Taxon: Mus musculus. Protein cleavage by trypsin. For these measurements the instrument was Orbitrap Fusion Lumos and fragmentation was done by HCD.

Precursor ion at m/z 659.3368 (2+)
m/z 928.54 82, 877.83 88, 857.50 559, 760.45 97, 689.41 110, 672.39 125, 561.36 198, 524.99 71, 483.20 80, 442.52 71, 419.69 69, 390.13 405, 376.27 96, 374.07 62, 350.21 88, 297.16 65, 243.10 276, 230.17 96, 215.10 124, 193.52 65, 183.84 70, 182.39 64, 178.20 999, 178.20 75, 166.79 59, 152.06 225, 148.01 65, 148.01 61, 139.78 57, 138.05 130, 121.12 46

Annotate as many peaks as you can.
376.27 is y1; 561.36 is y3; 689.41 is y4; 760.45 is y5; 857.50 is y6; 928.54 is y7; 390.13 is b3; 672.39 is y4-NH3; 297.16 is internal PAQ; 230.17 is intact tag

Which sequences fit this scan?
1) (ac)-SEMAPAQGQK(tmt) | 99%